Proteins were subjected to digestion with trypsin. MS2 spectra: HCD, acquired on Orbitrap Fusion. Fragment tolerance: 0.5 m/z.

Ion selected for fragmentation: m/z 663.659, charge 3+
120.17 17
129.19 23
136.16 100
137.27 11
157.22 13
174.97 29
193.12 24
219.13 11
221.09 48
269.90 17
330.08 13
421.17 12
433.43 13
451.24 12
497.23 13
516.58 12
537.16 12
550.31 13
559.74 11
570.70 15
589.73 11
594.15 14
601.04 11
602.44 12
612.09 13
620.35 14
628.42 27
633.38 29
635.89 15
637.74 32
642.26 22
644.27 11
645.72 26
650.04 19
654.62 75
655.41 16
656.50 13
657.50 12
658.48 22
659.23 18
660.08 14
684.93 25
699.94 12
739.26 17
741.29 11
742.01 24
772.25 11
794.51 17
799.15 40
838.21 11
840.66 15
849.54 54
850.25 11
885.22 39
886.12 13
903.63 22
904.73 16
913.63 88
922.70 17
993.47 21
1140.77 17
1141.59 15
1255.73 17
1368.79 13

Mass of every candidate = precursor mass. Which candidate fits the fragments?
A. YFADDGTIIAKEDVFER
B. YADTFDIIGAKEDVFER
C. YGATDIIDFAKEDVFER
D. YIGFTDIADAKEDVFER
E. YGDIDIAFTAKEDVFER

The answer is YGATDIIDFAKEDVFER, option C. Matches among the b and y ions: 9 for A, 8 for B, 19 for C, 8 for D and 11 for E.

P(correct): 0.99
Fragment ions: 120.17 -> immonium F; 136.16 -> immonium Y; 157.22 -> y1-H2O; 174.97 -> y1; 193.12 -> a2; 221.09 -> b2; 451.24 -> y3; 497.23 -> y8 2+; 550.31 -> y4; 570.70 -> y9 2+; 628.42 -> y10 2+; 684.93 -> y11 2+; 741.29 -> y12 2+; 794.51 -> y6; 799.15 -> y13 2+; 840.66 -> y14-H2O 2+; 849.54 -> y14 2+ or b8; 885.22 -> y15 2+; 913.63 -> y16 2+; 922.70 -> y7; 993.47 -> y8; 1140.77 -> y9; 1141.59 -> y9 iso1; 1255.73 -> y10; 1368.79 -> y11